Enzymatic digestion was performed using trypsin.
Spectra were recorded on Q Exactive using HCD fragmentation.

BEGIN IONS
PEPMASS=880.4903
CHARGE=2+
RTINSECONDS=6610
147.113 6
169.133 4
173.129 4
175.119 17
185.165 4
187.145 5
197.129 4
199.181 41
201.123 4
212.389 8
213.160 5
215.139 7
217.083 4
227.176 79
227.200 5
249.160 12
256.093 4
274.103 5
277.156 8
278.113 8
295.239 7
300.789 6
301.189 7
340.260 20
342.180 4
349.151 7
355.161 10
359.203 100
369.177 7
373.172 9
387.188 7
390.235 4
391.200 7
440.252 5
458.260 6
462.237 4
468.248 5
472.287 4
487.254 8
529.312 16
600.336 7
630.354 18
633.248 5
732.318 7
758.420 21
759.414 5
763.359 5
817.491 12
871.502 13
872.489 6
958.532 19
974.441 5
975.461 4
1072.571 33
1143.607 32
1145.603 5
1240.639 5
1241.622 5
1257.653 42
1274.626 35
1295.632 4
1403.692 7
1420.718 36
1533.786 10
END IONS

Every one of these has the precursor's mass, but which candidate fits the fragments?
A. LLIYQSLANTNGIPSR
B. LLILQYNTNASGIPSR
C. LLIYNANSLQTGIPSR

C, i.e. LLIYNANSLQTGIPSR.

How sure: very strong
Identified fragments: 173.13: int SL-CO; 175.12: y1; 199.18: a2; 201.12: int SL; 227.18: b2; 249.16: int IY-CO; 277.16: int IY; 278.11: int YN; 340.26: b3; 342.18: y3-NH3; 349.15: int YNA; 359.20: y3; 390.24: int LIY; 391.20: int IYN; 462.24: int IYNA; 472.29: y4; 529.31: y5; 600.34: b5-NH3; 630.35: y6; 758.42: y7; 871.50: y8; 958.53: y9; 1072.57: y10; 1143.61: y11; 1240.64: y12-NH3; 1257.65: y12; 1403.69: y13-NH3; 1420.72: y13; 1533.79: y14
Probable second peptide in the scan: VGDTIPSVEVFEGEPGK (2+), giving 147.11: y1; 301.19: y3; 373.17: b4; 487.25: y5; 763.36: y7; 1274.63: y12